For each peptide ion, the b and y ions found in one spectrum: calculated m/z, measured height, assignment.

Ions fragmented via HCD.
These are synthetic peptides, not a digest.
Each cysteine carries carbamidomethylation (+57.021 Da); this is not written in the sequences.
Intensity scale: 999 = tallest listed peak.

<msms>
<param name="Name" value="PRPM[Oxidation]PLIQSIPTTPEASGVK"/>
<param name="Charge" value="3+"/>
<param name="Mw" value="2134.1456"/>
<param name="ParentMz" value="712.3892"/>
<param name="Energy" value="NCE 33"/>
<mz_values>147.113 246.181 249.628 254.161 298.155 303.203 344.187 354.697 390.235 394.711 411.239 461.272 475.268 493.761 498.249 518.784 550.303 575.326 590.314 687.367 708.386 788.415 821.470 889.463 949.529 986.515 1019.554 1036.561 1099.599 1149.645 1186.631</mz_values>
<intensity_values>41 7 41 89 56 22 34 239 64 13 121 113 142 206 120 148 11 11 18 419 181 157 235 116 47 999 135 96 14 92 25</intensity_values>
<label>"y1" "y2" "b4²⁺" "b2" "b5²⁺" "y3" "y7²⁺" "b6²⁺" "y4" "y8²⁺" "b7²⁺" "y5" "b8²⁺" "y10²⁺" "b4" "b9²⁺" "y11²⁺" "b10²⁺" "y6" "y7" "b6" "y8" "b7" "y9" "b8" "y10" "y19²⁺" "b9" "y11" "b10" "y12"</label>
</msms>

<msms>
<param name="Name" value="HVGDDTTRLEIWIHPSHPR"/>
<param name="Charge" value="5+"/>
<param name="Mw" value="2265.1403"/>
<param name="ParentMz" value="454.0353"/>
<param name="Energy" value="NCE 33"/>
<mz_values>136.589 175.119 205.119 237.135 244.130 248.635 272.172 294.156 297.161 365.691 409.183 409.231 413.211 422.233 441.707 496.263 498.249 515.273 524.210 547.971 562.770 581.653 593.315 619.312 619.980 619.995 625.258 712.352 730.374 768.894 843.458 1124.533 1237.617</mz_values>
<intensity_values>38 108 26 317 22 6 313 62 166 198 130 57 7 26 80 150 48 33 129 30 293 20 999 99 11 11 6 49 143 6 26 38 8</intensity_values>
<label>"y2²⁺" "y1" "y3²⁺" "b2" "y6³⁺" "y4²⁺" "y2" "b3" "y5²⁺" "y6²⁺" "b4" "y3" "b11³⁺" "y7²⁺" "b8²⁺" "y4" "b9²⁺" "y8²⁺" "b5" "y13³⁺" "b10²⁺" "y14³⁺" "y5" "b11²⁺" "b16³⁺" "y15³⁺" "b6" "b12²⁺" "y6" "b13²⁺" "y7" "b10" "b11"</label>
</msms>

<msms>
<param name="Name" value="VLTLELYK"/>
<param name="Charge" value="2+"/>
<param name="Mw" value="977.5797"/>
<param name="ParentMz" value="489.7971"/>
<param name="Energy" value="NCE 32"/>
<mz_values>147.113 213.160 310.176 314.207 333.197 383.721 423.260 440.263 552.303 665.387 766.435 879.519</mz_values>
<intensity_values>105 360 300 43 11 10 194 12 194 180 999 215</intensity_values>
<label>"y1" "b2" "y2" "b3" "y5²⁺" "y6²⁺" "y3" "y7²⁺" "y4" "y5" "y6" "y7"</label>
</msms>

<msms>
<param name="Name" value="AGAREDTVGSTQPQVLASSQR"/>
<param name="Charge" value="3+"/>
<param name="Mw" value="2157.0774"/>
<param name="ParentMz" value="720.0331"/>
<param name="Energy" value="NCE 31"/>
<mz_values>129.066 175.119 303.178 351.164 356.204 390.210 400.698 429.209 444.749 472.725 477.242 493.275 523.249 548.279 557.304 587.278 600.274 635.805 661.363 699.834 701.321 749.368 760.431 800.390 805.910 857.411 888.490 944.443 985.543 1045.491 1113.601 1173.549 1214.649</mz_values>
<intensity_values>9 29 19 8 9 44 17 40 6 15 154 351 13 339 7 24 65 13 445 20 127 30 318 217 7 192 101 136 999 93 40 396 7</intensity_values>
<label>"b2" "y1" "y2" "b7²⁺" "b4" "y3" "b8²⁺" "b9²⁺" "y8²⁺" "b10²⁺" "y4" "y9²⁺" "b11²⁺" "y5" "y10²⁺" "b12²⁺" "b6" "b13²⁺" "y6" "b14²⁺" "b7" "b15²⁺" "y7" "b8" "b16²⁺" "b9" "y8" "b10" "y9" "b11" "y10" "b12" "y11"</label>
</msms>

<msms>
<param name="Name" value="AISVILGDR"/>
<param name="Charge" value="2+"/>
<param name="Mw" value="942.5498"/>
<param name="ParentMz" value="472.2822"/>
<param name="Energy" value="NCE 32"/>
<mz_values>175.119 185.128 272.160 287.171 290.146 336.706 347.167 371.229 460.251 484.313 573.336 672.404 759.436 872.520</mz_values>
<intensity_values>138 236 86 12 11 1 198 41 284 13 452 146 999 5</intensity_values>
<label>"y1" "b2" "b3" "y5²⁺" "y2" "y6²⁺" "y3" "b4" "y4" "b5" "y5" "y6" "y7" "y8"</label>
</msms>

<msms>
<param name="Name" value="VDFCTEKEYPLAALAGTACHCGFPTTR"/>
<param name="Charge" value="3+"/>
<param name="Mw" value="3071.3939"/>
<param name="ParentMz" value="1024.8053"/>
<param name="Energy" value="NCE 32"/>
<mz_values>175.119 215.103 276.167 362.171 377.214 474.267 488.227 522.202 568.242 586.750 603.761 621.336 623.249 635.276 654.285 678.357 682.795 691.818 718.314 727.337 752.292 762.856 774.856 810.375 819.398 838.388 845.893 880.387 902.435 950.961 975.447 1009.430 1032.493 1097.014 1135.477 1161.062 1172.493 1206.514 1225.583 1276.107 1307.562 1364.583 1435.620 1453.667 1524.704 1548.705 1619.742 1690.779</mz_values>
<intensity_values>313 249 88 218 50 999 270 130 188 75 167 98 58 280 176 499 450 201 396 386 149 301 205 186 98 634 155 55 84 512 432 319 230 136 485 156 476 422 239 115 251 936 853 100 159 226 177 86</intensity_values>
<label>"y1" "b2" "y2" "b3" "y3" "y4" "y8²⁺" "b4" "y9²⁺" "b9²⁺" "y10²⁺" "y5" "b5" "b10²⁺" "y11²⁺" "y6" "y12²⁺" "b11²⁺" "y13²⁺" "b12²⁺" "b6" "b13²⁺" "y14²⁺" "y15²⁺" "b14²⁺" "y7" "y16²⁺" "b7" "y17²⁺" "y18²⁺" "y8" "b8" "y19²⁺" "y20²⁺" "y9" "y21²⁺" "b9" "y10" "y22²⁺" "y23²⁺" "y11" "y12" "y13" "b12" "b13" "y14" "y15" "y16"</label>
</msms>

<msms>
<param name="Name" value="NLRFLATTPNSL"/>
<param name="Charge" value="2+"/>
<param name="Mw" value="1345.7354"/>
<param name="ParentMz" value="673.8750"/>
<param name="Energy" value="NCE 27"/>
<mz_values>132.102 219.134 228.134 333.177 358.216 384.235 408.740 430.230 459.264 507.790 531.277 564.812 608.328 632.325 644.388 703.362 715.425 816.473 917.520 963.515 1119.616 1128.616 1215.648</mz_values>
<intensity_values>27 144 15 42 5 52 6 937 14 9 180 22 105 21 182 36 186 218 999 4 17 97 13</intensity_values>
<label>"y1" "y2" "b2" "y3" "b6²⁺" "b3" "b7²⁺" "y4" "b8²⁺" "b9²⁺" "y5" "b10²⁺" "b11²⁺" "y6" "b5" "y7" "b6" "b7" "b8" "y9" "y10" "b10" "b11"</label>
</msms>

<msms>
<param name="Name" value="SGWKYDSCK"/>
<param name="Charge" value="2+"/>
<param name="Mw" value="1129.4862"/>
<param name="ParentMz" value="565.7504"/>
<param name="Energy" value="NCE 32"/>
<mz_values>145.061 147.113 307.143 331.140 369.166 394.175 400.684 412.682 459.235 493.724 509.202 522.234 622.298 672.266 737.325 800.361 824.357 984.388 986.440 1043.462</mz_values>
<intensity_values>72 292 169 173 20 476 128 15 41 220 258 200 104 999 184 658 86 48 76 25</intensity_values>
<label>"b2" "y1" "y2" "b3" "b6²⁺" "y3" "y6²⁺" "b7²⁺" "b4" "y7²⁺" "y4" "y8²⁺" "b5" "y5" "b6" "y6" "b7" "b8" "y7" "y8"</label>
</msms>

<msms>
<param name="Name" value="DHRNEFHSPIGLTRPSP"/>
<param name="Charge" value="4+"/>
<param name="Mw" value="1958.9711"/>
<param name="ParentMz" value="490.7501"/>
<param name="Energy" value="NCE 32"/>
<mz_values>116.071 203.103 205.101 253.093 262.122 267.121 279.156 300.155 312.807 326.644 335.698 341.818 374.169 400.178 409.194 411.863 430.871 456.257 468.707 469.277 512.223 523.237 554.282 557.304 560.750 586.633 615.643 615.655 617.292 645.802 652.280 670.388 702.344 727.410 799.348 840.494 936.407 937.547 1023.439</mz_values>
<intensity_values>400 48 11 51 6 2 10 109 58 34 24 158 229 45 12 22 22 111 480 42 999 8 28 660 147 4 40 40 57 170 43 90 10 644 82 42 19 12 26</intensity_values>
<label>"y1" "y2" "b3²⁺" "b2" "b4²⁺" "b6³⁺" "y5²⁺" "y3" "b7³⁺" "b5²⁺" "y6²⁺" "b8³⁺" "b9³⁺" "b6²⁺" "b3" "b10³⁺" "b11³⁺" "y4" "b7²⁺" "y9²⁺" "b8²⁺" "b4" "b14³⁺" "y5" "b9²⁺" "b15³⁺" "b16³⁺" "y16³⁺" "b10²⁺" "b11²⁺" "b5" "y6" "b12²⁺" "y7" "b6" "y8" "b7" "y9" "b8"</label>
</msms>

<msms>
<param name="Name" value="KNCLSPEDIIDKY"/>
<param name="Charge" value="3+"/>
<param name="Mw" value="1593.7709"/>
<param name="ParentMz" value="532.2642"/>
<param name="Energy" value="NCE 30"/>
<mz_values>182.081 302.150 310.176 326.189 350.676 403.176 425.203 472.711 496.750 516.260 538.287 540.266 603.292 651.371 766.398 829.387 895.441 944.414 992.494 1057.498</mz_values>
<intensity_values>999 69 101 33 15 58 136 22 268 107 301 26 316 84 163 34 52 205 70 32</intensity_values>
<label>"y1" "b5²⁺" "y2" "y5²⁺" "b6²⁺" "b3" "y3" "b8²⁺" "y8²⁺" "b4" "y4" "y9²⁺" "b5" "y5" "y6" "b7" "y7" "b8" "y8" "b9"</label>
</msms>

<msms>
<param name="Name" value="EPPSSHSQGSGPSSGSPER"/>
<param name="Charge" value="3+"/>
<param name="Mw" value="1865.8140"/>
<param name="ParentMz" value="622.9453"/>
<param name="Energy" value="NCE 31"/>
<mz_values>175.119 227.103 318.143 401.214 408.696 425.688 437.207 488.246 498.219 526.226 545.268 632.300 685.308 719.332 728.824 772.340 816.385 820.867 873.406 960.438 1017.460 1051.444 1145.518 1232.550</mz_values>
<intensity_values>21 311 15 42 111 25 36 25 17 20 101 104 38 101 35 32 89 999 70 28 93 20 23 18</intensity_values>
<label>"y1" "b2" "b6²⁺" "y3" "y8²⁺" "b8²⁺" "y9²⁺" "y4" "b5" "b11²⁺" "y5" "y6" "y14²⁺" "y7" "y15²⁺" "y16²⁺" "y8" "y17²⁺" "y9" "y10" "y11" "b11" "y12" "y13"</label>
</msms>

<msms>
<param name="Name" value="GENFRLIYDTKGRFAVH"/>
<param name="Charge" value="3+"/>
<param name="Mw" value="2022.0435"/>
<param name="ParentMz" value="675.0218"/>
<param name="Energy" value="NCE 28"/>
<mz_values>156.077 187.071 255.145 301.114 326.182 343.690 359.188 407.738 458.262 473.251 515.775 554.775 597.307 604.284 653.849 669.346 686.373 710.391 717.368 775.907 814.468 830.452 849.442 861.976 884.960 915.516 918.997 934.494 993.515 1030.543 1108.542 1193.606 1209.590</mz_values>
<intensity_values>999 29 55 9 9 16 7 160 413 12 20 5 28 22 11 411 151 14 36 26 54 55 21 12 175 25 25 634 21 23 215 12 71</intensity_values>
<label>"y1" "b2" "y2" "b3" "y3" "y6²⁺" "b6²⁺" "y7²⁺" "y8²⁺" "y4" "y9²⁺" "b9²⁺" "y10²⁺" "b5" "y11²⁺" "b11²⁺" "y6" "y12²⁺" "b6" "b13²⁺" "y7" "b7" "b14²⁺" "y14²⁺" "b15²⁺" "y8" "y15²⁺" "b16²⁺" "b8" "y9" "b9" "y10" "b10"</label>
</msms>